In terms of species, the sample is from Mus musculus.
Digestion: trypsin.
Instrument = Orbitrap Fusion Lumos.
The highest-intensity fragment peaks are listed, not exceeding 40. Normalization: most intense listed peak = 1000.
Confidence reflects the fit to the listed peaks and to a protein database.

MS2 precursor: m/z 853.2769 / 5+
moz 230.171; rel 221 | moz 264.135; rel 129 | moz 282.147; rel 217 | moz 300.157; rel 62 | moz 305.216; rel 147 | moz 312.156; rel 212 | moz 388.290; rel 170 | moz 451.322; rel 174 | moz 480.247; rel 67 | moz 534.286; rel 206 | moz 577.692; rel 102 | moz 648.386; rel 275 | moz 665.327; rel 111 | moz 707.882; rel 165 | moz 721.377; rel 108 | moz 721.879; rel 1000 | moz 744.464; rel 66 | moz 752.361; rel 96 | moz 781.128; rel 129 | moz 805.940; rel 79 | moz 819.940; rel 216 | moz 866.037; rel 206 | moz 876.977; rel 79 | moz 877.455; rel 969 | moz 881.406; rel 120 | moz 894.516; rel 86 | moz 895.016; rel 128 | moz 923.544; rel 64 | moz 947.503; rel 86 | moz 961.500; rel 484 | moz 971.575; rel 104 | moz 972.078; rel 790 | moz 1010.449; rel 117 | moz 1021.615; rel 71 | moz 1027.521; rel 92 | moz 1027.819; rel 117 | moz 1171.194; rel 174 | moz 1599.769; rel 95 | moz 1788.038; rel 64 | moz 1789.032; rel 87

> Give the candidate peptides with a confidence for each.
(tmtpro)-GGDMSEEK(tmtpro)PVDPAPTTVPDGENK(tmtpro)K(tmtpro)DK(tmtpro)
Confidence in the match: almost certain, 99%

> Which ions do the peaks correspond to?
b_8²⁺ 721.879
b_11²⁺ 877.455
y_9²⁺ 972.078
b_13²⁺ 961.500
y_9³⁺ 648.386
internal-PTT-H2O 282.147
b_10²⁺ 819.940
internal-PVD 312.156
b_3 534.286
y_7²⁺ 866.037
y_13²⁺ 1171.194
y_1 451.322
cleaved tag 305.216
y_13³⁺ 781.128
b_6 881.406
b_7 1010.449
b_4 665.327
y_7³⁺ 577.692
b_5 752.361
y_10²⁺ 1021.615
internal-PVDPA 480.247
internal-K(tmtpro)PVD 744.464
y_8²⁺ 923.544
internal-PTT 300.157

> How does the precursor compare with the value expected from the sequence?
Theoretical m/z 853.2717; mass error +6.1 ppm.

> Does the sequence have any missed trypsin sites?
It contains 2, located after K23 and K24.

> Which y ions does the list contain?
y1, y7, y8, y9, y10 and y13.